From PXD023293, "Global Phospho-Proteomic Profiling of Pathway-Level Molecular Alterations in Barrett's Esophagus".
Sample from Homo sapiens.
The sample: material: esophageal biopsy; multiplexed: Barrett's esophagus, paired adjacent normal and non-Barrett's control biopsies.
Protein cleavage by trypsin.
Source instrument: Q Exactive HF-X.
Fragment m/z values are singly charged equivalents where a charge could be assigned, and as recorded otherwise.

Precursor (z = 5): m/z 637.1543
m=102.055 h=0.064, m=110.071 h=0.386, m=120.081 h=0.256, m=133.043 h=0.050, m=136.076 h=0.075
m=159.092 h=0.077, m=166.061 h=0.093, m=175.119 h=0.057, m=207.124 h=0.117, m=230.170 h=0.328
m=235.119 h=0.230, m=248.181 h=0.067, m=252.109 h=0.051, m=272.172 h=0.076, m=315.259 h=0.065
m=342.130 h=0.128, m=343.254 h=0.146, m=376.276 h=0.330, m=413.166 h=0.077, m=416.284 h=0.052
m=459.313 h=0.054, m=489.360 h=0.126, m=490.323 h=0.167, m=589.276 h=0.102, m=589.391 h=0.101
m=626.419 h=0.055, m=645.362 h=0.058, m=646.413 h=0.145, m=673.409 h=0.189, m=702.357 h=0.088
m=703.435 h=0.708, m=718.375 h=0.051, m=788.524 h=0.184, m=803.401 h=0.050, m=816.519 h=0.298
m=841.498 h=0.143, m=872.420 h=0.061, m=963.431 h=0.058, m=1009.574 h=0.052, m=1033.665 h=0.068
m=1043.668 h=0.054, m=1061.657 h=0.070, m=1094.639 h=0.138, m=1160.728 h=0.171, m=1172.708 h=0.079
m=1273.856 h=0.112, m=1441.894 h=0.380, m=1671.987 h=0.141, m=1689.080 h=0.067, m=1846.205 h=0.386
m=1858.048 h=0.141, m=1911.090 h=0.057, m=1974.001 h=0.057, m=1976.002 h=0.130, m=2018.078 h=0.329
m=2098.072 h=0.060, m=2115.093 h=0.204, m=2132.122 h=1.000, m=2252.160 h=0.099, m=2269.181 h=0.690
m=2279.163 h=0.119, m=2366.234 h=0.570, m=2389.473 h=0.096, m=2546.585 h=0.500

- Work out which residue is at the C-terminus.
  It is lysine (K).

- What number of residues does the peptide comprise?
  Peptide length = 21 residues.

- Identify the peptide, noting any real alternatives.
  (+229.16)-IFVGGIPHNC(+57.02)GETELREYFK(+229.16)K(+229.16) - almost certain, 99%

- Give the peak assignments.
  - y1, 376.276
- y4, 1043.668
- y5, 1172.708
- y7, 1441.894
- y9, 1671.987
- y11, 1858.048
- y12, 2018.078
- y13, 2132.122
- y14, 2269.181
- y15, 2366.234
- b1, 343.254
- b2, 490.323
- b3, 589.391
- b4, 646.413
- b5, 703.435
- b6, 816.519
- y13-NH3, 2115.093
- y14-NH3, 2252.160
- a1, 315.259
- a6, 788.524
- int PH-CO, 207.124
- int PH, 235.119
- int HN, 252.109
- Imm-E, 102.055
- Imm-H, 110.071
- Imm-F, 120.081
- Imm-C(cam), 133.043
- Imm-Y, 136.076
- cleaved tag, 230.170

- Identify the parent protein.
  DAZ-associated protein 1 (DAZAP1, Q96EP5), residues 115 to 135.

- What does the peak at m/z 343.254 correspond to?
  The peak at m/z 343.254 is the ion b1, which here means the first residue (I), charge 1+.